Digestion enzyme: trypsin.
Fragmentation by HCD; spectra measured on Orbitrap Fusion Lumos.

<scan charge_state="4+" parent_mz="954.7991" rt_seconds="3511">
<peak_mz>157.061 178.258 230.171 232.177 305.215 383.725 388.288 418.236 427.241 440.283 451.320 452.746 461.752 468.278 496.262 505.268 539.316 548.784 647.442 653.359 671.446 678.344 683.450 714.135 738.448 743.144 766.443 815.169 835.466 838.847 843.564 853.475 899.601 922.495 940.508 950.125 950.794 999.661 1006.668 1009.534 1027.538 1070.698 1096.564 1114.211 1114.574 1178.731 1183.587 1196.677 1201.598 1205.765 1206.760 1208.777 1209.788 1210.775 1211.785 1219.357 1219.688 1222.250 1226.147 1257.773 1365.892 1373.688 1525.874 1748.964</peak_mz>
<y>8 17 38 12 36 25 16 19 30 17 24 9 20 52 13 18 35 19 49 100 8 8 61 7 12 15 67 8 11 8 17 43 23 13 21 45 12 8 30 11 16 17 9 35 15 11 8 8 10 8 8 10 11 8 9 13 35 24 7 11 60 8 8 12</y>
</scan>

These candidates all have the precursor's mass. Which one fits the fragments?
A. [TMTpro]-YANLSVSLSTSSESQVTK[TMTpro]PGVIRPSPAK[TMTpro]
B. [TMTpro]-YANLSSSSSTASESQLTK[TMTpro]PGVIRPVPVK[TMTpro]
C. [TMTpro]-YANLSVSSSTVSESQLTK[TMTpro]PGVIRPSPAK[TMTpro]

Best fit: B

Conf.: firm
Explained peaks:
  305.215 whole tag
  440.283 a(1)
  451.320 y(1)
  468.278 b(1)
  539.316 b(2)
  647.442 y(3)
  653.359 b(3)
  671.446 y(13)+++
  683.450 y(10)++
  714.135 y(14)+++
  738.448 a(4)
  743.144 y(15)+++
  766.443 b(4)
  815.169 y(17)+++
  835.466 b(5)-H2O
  838.847 y(18)+++
  843.564 y(5)
  853.475 b(5)
  899.601 y(11)++
  922.495 b(6)-H2O
  940.508 b(6)
  950.125 y(12)++
  999.661 y(6)
  1006.668 y(13)++
  1009.534 b(7)-H2O
  1027.538 b(7)
  1070.698 y(14)++
  1096.564 b(8)-H2O
  1114.211 y(15)++
  1114.574 b(8)
  1178.731 y(16)++
  1183.587 b(9)-H2O
  1201.598 b(9)
  1222.250 y(17)++
  1226.147 b(18)++
  1257.773 y(18)++
  1365.892 y(10)
  1373.688 b(11)
  1525.874 y(24)++